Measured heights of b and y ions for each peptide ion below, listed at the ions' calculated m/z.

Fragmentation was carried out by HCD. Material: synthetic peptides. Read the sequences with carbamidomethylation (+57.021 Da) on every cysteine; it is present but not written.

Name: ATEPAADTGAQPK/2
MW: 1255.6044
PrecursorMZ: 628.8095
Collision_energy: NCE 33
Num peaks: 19
147.113 2 y(1)+
173.092 11 b(2)+
244.166 28 y(2)+
302.135 2 b(3)+
372.224 4 y(3)+
399.187 1 b(4)+
429.719 1 y(9)++
443.261 2 y(4)+
470.225 1 b(5)+
478.246 100 y(10)++
500.283 11 y(5)+
541.262 1 b(6)+
542.767 1 y(11)++
601.330 22 y(6)+
716.357 25 y(7)+
787.394 33 y(8)+
858.432 22 y(9)+
955.484 75 y(10)+
1084.527 6 y(11)+

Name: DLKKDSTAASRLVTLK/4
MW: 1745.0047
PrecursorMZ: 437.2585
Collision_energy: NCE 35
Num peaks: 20
147.113 100 y(1)+
229.118 27 b(2)+
260.197 23 y(2)+
300.671 11 b(5)++
357.213 4 b(3)+
361.245 16 y(3)+
429.574 7 b(12)+++
444.287 58 y(8)++
460.313 5 y(4)+
462.596 11 b(13)+++
479.806 61 y(9)++
506.639 27 y(14)+++
530.330 21 y(10)++
573.846 17 y(11)++
587.315 8 b(11)++
600.335 8 b(5)+
631.359 29 y(12)++
693.391 13 b(13)++
695.407 11 y(13)++
743.915 7 b(14)++

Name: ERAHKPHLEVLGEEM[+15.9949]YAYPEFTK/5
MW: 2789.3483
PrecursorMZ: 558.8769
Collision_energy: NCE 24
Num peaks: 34
147.113 4 y(1)+
248.160 4 y(2)+
311.166 17 y(5)++
311.675 10 b(5)++
366.865 5 b(9)+++
392.697 10 y(6)++
395.229 9 y(3)+
399.888 12 b(10)+++
428.216 6 y(7)++
428.730 6 b(7)++
437.582 11 b(11)+++
456.590 9 b(12)+++
499.604 27 b(13)+++
509.748 4 y(8)++
524.271 5 y(4)+
542.618 41 b(14)+++
549.794 11 b(9)++
583.265 4 y(9)++
591.630 91 b(15)+++
599.328 42 b(10)++
621.324 100 y(5)+
645.984 7 b(16)+++
655.870 35 b(11)++
669.663 10 b(17)+++
684.381 18 b(12)++
748.902 37 b(13)++
766.377 3 y(19)+++
784.388 75 y(6)+
813.423 35 b(14)++
855.425 29 y(7)+
886.941 36 b(15)++
968.473 4 b(16)++
1003.991 2 b(17)++
1018.488 15 y(8)+

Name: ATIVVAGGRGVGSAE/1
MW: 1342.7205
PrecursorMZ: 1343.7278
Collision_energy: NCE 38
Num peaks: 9
173.092 19 b(2)+
286.176 55 b(3)+
385.245 100 b(4)+
484.313 25 b(5)+
732.363 12 y(8)+
789.385 15 y(9)+
825.494 38 b(9)+
860.422 16 y(10)+
882.516 12 b(10)+